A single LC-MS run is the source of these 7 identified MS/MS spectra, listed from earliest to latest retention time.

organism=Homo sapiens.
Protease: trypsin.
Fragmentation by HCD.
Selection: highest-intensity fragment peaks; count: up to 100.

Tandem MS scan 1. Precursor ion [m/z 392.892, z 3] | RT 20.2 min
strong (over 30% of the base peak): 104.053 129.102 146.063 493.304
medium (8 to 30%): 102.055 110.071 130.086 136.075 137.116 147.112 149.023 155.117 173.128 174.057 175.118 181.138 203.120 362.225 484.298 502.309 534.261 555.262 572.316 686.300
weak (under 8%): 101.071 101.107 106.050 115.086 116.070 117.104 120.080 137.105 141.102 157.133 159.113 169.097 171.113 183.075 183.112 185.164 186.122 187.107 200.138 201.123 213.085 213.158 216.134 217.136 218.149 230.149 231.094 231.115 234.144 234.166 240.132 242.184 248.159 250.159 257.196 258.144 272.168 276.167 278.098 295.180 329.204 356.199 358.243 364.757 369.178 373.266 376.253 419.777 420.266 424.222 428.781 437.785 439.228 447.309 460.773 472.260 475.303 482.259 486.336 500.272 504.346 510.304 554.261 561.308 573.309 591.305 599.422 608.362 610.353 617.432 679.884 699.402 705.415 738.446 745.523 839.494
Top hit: [Acetyl]-MEEKLKKTK
Assignment confidence: 99%
Mods: acetylation on the N-terminus
Annotation:
m/z 101.107: Imm-K
m/z 102.055: Imm-E
m/z 104.053: Imm-M
m/z 116.070: y2-17^2
m/z 129.102: y1-18
m/z 130.086: y1-17
m/z 146.063: a1
m/z 147.112: y1
m/z 174.057: b1
m/z 230.149: y2-18
m/z 248.159: y2
m/z 358.243: y3-18
m/z 364.757: y6-17^2
m/z 373.266: y6^2
m/z 376.253: y3
m/z 428.781: y7-18^2
m/z 437.785: y7^2
m/z 486.336: y4-18
m/z 493.304: y8-18^2
m/z 500.272: internal-EEKL
m/z 502.309: y8^2
m/z 504.346: y4
m/z 599.422: y5-18
m/z 617.432: y5
m/z 745.523: y6

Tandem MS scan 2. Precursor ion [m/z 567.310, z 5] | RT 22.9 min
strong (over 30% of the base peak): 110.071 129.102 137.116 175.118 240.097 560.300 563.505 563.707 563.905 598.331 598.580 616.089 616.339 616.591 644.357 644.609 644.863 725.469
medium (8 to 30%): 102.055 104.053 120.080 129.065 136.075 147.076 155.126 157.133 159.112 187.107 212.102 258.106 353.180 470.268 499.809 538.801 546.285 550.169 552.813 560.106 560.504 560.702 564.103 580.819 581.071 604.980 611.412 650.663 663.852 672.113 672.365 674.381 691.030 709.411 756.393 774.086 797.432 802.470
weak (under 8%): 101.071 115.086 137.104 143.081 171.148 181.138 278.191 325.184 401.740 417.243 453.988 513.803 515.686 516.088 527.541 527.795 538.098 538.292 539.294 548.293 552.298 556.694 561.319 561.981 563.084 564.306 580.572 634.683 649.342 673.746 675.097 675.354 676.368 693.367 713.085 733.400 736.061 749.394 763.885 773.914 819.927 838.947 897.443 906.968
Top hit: EQLAALKKHHEEEIVHHKKEIER via the M+1 peak
Assignment confidence: 90%
Mods: none
Annotation:
m/z 101.071: Imm-Q
m/z 102.055: a1
m/z 110.071: Imm-H
m/z 175.118: y1
m/z 240.097: b2-18
m/z 258.106: b2
m/z 353.180: b3-18
m/z 401.740: y6^2
m/z 417.243: y3
m/z 470.268: y7^2
m/z 515.686: y21^5
m/z 538.801: y8^2
m/z 546.285: y4
m/z 563.505: parent-18^5
m/z 563.707: parent-17^5
m/z 563.905: parent-17^5+i
m/z 564.103: parent-17^5+2i
m/z 564.306: parent-17^5+3i
m/z 604.980: y14^3
m/z 644.863: y10^2
m/z 650.663: y15^3
m/z 674.381: y5
m/z 693.367: y16^3
m/z 736.061: y17^3
m/z 763.885: b13-17^2
m/z 773.914: y12^2
m/z 797.432: y19^3
m/z 802.470: y6
m/z 819.927: b14-18^2
m/z 906.968: y14^2

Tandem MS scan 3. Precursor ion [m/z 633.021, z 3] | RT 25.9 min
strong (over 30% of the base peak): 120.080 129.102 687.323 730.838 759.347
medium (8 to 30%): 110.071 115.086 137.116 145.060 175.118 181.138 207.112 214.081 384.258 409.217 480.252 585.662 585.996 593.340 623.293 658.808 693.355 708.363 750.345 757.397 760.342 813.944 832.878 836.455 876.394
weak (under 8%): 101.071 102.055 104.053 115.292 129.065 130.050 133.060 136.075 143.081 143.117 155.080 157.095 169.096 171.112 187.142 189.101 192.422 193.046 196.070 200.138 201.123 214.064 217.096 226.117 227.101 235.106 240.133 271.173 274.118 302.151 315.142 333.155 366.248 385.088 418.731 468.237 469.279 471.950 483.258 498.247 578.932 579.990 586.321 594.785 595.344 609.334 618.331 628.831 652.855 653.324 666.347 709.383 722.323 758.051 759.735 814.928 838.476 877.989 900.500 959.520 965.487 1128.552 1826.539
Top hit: AAKLKEKYEKDIAAYR
Assignment confidence: 99%
Mods: none
Annotation:
m/z 102.055: Imm-E
m/z 115.086: a2
m/z 136.075: Imm-Y
m/z 143.081: b2
m/z 175.118: y1
m/z 271.173: b3
m/z 366.248: b4-18
m/z 384.258: b4
m/z 409.217: y3
m/z 418.731: y7^2
m/z 480.252: y4
m/z 483.258: y8^2
m/z 585.662: y14^3
m/z 585.996: y14^3+i
m/z 593.340: y5
m/z 595.344: b10^2
m/z 628.831: y10^2
m/z 652.855: b11^2
m/z 693.355: y11^2
m/z 708.363: y6
m/z 757.397: y12^2
m/z 813.944: y13^2
m/z 836.455: y7
m/z 877.989: y14^2
m/z 965.487: y8
m/z 1128.552: y9

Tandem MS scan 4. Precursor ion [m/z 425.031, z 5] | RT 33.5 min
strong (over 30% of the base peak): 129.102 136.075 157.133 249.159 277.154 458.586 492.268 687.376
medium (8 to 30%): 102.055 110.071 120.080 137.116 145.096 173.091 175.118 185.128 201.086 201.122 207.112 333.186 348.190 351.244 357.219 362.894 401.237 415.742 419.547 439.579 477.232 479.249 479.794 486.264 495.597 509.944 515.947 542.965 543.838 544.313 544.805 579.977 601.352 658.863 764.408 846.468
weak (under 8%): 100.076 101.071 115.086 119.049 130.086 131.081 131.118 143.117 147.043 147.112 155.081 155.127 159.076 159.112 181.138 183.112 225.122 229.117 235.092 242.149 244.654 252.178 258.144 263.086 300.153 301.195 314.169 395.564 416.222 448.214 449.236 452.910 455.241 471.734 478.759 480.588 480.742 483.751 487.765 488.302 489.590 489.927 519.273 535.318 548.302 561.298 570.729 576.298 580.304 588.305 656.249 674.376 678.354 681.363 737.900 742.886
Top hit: YLAEVATGDDKKRIIDSAR
Assignment confidence: 99%
Mods: none
Annotation:
m/z 102.055: Imm-E
m/z 131.081: internal-TG-28
m/z 136.075: Imm-Y
m/z 145.096: internal-AT-28
m/z 155.081: internal-AT-18
m/z 157.133: internal-LA-28
m/z 159.076: internal-TG
m/z 173.091: internal-AT
m/z 175.118: y1
m/z 185.128: internal-LA
m/z 201.086: internal-AE
m/z 201.122: internal-EV-28
m/z 229.117: internal-EV
m/z 249.159: a2
m/z 277.154: b2
m/z 300.153: internal-AEV
m/z 314.169: internal-LAE
m/z 333.186: y3
m/z 348.190: b3
m/z 362.894: y9^3
m/z 401.237: y10^3
m/z 415.742: y7^2
m/z 439.579: y11^3
m/z 448.214: y4
m/z 449.236: a4
m/z 458.586: y12^3
m/z 477.232: b4
m/z 479.794: y8^2
m/z 492.268: y13^3
m/z 515.947: y14^3
m/z 543.838: y9^2
m/z 548.302: a5
m/z 561.298: y5
m/z 576.298: b5
m/z 601.352: y10^2
m/z 658.863: y11^2
m/z 674.376: y6
m/z 687.376: y12^2
m/z 737.900: y13^2
m/z 764.408: y14-18^2

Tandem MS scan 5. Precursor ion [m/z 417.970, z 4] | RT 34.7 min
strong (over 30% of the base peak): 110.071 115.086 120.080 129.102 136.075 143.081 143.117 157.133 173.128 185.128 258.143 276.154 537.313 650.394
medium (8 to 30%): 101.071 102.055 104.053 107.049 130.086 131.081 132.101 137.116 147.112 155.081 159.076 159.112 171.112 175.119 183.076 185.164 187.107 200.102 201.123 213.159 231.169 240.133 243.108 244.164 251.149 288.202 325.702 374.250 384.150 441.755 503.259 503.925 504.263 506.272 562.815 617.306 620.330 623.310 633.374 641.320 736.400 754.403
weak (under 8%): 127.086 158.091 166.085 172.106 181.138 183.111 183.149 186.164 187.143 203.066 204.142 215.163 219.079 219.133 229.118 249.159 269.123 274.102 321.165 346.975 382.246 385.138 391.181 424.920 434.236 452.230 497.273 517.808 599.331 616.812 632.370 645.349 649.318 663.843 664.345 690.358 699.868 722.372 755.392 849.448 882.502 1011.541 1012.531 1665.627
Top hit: AAQASDLEKIHLDEK via the M+1 peak
Assignment confidence: 90%
Mods: none
Annotation:
m/z 101.071: Imm-Q
m/z 102.055: Imm-E
m/z 110.071: Imm-H
m/z 115.086: a2
m/z 129.102: y1-18
m/z 130.086: y1-17
m/z 143.081: b2
m/z 147.112: y1
m/z 258.143: y2-18
m/z 274.102: internal-ASD
m/z 276.154: y2
m/z 321.165: y5^2
m/z 391.181: y3
m/z 441.755: y7^2
m/z 497.273: y8-18^2
m/z 504.263: y4
m/z 506.272: y8^2
m/z 562.815: y9^2
m/z 620.330: y10^2
m/z 623.310: y5-18
m/z 641.320: y5
m/z 663.843: y11^2
m/z 664.345: y11^2+i
m/z 690.358: y12-18^2
m/z 736.400: y6-18
m/z 754.403: y6
m/z 882.502: y7
m/z 1011.541: y8

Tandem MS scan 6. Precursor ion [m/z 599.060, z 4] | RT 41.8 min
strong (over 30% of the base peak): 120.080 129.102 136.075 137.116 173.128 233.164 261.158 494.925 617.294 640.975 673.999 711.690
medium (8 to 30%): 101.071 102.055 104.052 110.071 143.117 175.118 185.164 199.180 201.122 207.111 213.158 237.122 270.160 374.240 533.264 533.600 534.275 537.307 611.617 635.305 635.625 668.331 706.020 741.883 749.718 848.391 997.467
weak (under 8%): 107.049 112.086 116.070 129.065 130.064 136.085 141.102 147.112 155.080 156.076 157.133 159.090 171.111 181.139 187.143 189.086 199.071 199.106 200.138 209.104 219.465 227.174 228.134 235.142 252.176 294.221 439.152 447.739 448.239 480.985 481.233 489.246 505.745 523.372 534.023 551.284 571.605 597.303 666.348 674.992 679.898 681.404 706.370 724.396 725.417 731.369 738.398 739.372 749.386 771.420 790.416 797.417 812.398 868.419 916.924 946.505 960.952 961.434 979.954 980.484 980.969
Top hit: FLIVAHDDGRWSLQSEAHRR
Assignment confidence: 99%
Mods: none
Annotation:
m/z 101.071: Imm-Q
m/z 102.055: Imm-E
m/z 110.071: Imm-H
m/z 112.086: Imm-R-17
m/z 120.080: Imm-F
m/z 143.117: internal-VA-28
m/z 159.090: Imm-W
m/z 171.111: internal-VA
m/z 173.128: internal-SL-28
m/z 175.118: y1
m/z 185.164: internal-IV-28
m/z 199.180: internal-LI-28
m/z 201.122: internal-SL
m/z 209.104: internal-AH
m/z 213.158: internal-IV
m/z 227.174: internal-LI
m/z 233.164: a2
m/z 261.158: b2
m/z 270.160: y4^2
m/z 374.240: b3
m/z 439.152: internal-AHDD
m/z 494.925: y12^3
m/z 533.264: y13^3
m/z 533.600: y13^3+i
m/z 534.023: y18^4
m/z 534.275: y18^4+i
m/z 571.605: y14^3
m/z 617.294: y15^3
m/z 640.975: y16^3
m/z 673.999: y17^3
m/z 681.404: b6
m/z 711.690: y18^3
m/z 741.883: y12^2
m/z 749.386: y19^3
m/z 749.718: y19^3+i
m/z 848.391: y14-17^2
m/z 916.924: y15-17^2
m/z 960.952: y16^2

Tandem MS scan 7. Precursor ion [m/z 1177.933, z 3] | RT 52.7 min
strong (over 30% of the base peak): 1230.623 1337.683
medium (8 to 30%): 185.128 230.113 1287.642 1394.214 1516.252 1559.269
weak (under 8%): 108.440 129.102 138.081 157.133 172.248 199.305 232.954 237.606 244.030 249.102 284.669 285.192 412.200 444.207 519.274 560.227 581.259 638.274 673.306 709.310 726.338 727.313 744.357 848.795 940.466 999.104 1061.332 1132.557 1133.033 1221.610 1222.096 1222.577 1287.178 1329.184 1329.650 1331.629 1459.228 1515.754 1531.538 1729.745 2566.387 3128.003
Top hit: LATQSNEITIPVTFESRAQLGGPEAAKSDETAAK via the M+1 peak
Assignment confidence: 90%
Mods: none
Annotation:
m/z 129.102: y1-18
m/z 157.133: a2
m/z 185.128: b2
m/z 230.113: internal-TQ
m/z 444.207: internal-SNEI
m/z 519.274: y5
m/z 726.338: b7-18
m/z 727.313: b7-17
m/z 744.357: b7
m/z 940.466: b9-18
m/z 1132.557: y22^2
m/z 1221.610: y24-18^2
m/z 1222.096: y24-17^2
m/z 1230.623: y24^2
m/z 1287.178: y25^2
m/z 1329.184: y26-17^2
m/z 1331.629: y14
m/z 1337.683: y26^2
m/z 1394.214: y27^2
m/z 1515.754: y29^2
m/z 1516.252: y29^2+i
m/z 1559.269: y30^2